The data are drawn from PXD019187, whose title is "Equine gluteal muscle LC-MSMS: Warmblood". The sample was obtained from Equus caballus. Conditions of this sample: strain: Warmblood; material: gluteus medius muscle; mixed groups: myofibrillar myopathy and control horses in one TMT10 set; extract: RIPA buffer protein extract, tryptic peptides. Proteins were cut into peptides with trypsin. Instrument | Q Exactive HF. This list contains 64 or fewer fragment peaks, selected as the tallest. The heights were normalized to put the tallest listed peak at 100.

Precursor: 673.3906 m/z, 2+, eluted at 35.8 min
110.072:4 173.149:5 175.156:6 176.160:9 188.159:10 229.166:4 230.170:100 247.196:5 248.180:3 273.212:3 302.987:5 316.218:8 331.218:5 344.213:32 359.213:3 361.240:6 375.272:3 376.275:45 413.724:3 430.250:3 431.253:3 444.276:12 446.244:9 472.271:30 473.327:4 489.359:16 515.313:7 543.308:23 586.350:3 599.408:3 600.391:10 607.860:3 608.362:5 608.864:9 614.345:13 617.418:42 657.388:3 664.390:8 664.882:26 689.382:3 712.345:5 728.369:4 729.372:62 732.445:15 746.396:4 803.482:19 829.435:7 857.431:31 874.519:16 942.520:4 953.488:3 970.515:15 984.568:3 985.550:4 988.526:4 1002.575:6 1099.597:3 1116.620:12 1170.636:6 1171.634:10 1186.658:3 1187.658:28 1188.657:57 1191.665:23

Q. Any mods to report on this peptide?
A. Modified: yes (a TMT 6/10/11-plex tag on the N-terminus and a TMT 6/10/11-plex tag on K8).

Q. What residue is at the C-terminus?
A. Lysine (K)

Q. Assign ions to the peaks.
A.
  230.17 intact tag
  316.22 a1
  344.21 b1
  376.28 y1
  444.28 a2
  472.27 b2
  489.36 y2
  515.31 a3
  543.31 b3
  586.35 a4
  599.41 y3-H2O
  600.39 y3-NH3
  614.35 b4
  617.42 y3
  664.39 precursor-H2O^2+
  664.88 precursor-NH3^2+
  712.35 b5-NH3
  729.37 b5
  732.45 y4
  803.48 y5
  829.44 a6
  857.43 b6
  874.52 y6
  942.52 a7
  953.49 b7-NH3
  970.52 b7
  984.57 y7-H2O
  985.55 y7-NH3
  1002.58 y7

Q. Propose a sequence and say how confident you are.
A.
1. (tmt)-NQAADQIK(tmt) (prob. 0.99)

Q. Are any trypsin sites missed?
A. None present.